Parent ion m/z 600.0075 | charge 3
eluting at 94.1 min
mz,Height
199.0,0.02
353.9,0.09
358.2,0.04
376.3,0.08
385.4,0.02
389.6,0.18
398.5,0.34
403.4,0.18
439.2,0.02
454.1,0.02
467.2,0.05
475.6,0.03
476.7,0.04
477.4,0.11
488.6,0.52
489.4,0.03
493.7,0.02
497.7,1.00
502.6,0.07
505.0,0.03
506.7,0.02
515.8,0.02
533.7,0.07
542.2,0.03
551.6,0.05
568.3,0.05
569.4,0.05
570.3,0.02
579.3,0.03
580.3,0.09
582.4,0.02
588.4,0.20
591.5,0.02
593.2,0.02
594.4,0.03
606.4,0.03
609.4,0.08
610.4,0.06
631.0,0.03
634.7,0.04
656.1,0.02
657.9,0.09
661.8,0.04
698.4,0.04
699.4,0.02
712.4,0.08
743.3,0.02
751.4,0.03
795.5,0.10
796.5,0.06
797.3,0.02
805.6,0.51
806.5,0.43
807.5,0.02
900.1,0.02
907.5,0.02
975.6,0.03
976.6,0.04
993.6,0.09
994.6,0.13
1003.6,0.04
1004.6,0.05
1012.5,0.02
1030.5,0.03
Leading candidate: (tmt)-QPPGPVPTPPLPSER (prob. 0.90)
Modified residues: a TMT 6/10/11-plex tag on the N-terminus
Formula: C79[13C]4H133N20[15N]O23
Calculated monoisotopic mass: 1796.9988 Da
Matched intensity: 57%
Bond coverage: 7 of 14
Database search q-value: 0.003
Protein: ARF GTPase-activating protein GIT1 (GIT1, Q9Y2X7)
Location: 473-487
Observed mass: 1797.001 Da
Marked peaks: 353.9 b5++ | 358.2 b1 | 389.6 y7-H2O++ | 398.5 y7++ | 403.4 b6++ | 488.6 y9-H2O++ | 497.7 y9++ | 609.4 b4 | 656.1 b11++ | 698.4 y6 | 699.4 y6 isotope | 795.5 y7 | 796.5 y7 isotope | 805.6 b6 | 993.6 y9 | 1003.6 b8

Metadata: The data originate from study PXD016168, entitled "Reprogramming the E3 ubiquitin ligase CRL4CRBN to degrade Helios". Species of origin: Homo sapiens. Sample details: run type: fraction series; strain: Jurkat; material: cells; health: T-cell acute lymphoblastic leukemia cell line; time: 4 hours; tmt channels: vehicle (DMSO) x3, ALV1 1 µM, ALV2 1 µM; fraction: 12. The protein sample was treated with trypsin for digestion. The instrument was Orbitrap Fusion Lumos, and the fragmentation method was CID. Low-resolution MS/MS; allow 0.5 m/z on fragment masses.